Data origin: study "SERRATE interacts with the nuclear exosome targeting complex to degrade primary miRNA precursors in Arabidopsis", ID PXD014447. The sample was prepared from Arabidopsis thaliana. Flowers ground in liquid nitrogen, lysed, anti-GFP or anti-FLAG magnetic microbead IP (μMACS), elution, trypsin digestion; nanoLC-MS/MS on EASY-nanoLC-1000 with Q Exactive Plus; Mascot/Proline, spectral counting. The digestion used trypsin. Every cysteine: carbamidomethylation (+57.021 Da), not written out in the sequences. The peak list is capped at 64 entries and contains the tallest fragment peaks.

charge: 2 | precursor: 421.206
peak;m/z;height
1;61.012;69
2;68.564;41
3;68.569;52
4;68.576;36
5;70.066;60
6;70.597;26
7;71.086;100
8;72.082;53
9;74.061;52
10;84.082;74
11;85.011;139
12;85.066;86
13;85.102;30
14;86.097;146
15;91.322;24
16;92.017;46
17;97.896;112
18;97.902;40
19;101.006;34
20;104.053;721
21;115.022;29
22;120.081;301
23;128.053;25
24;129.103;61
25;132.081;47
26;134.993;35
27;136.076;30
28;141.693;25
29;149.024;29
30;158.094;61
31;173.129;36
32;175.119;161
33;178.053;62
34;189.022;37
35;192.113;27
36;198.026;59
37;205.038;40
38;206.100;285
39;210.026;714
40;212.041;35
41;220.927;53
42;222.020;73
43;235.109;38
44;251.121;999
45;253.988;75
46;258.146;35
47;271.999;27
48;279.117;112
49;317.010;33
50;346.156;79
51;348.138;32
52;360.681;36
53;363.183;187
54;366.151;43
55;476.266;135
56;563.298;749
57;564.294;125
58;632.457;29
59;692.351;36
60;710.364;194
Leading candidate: MFSLGMR
Est. probability: 0.99
Share of listed intensity explained: 57%; Bond coverage: 5 of 6; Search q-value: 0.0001; Neutral mass: 840.397 Da; Residues the ladder does not order: G5-M6
Annotated peaks:
- 86.097: immonium L/I
- 104.053: immonium M
- 120.081: immonium F
- 158.094: y1-NH3
- 175.119: y1
- 235.109: int. FS
- 251.121: a2
- 258.146: int. SLG
- 279.117: b2
- 346.156: y3-NH3
- 348.138: b3-H2O
- 363.183: y3
- 366.151: b3
- 476.266: y4
- 563.298: y5
- 692.351: y6-H2O
- 710.364: y6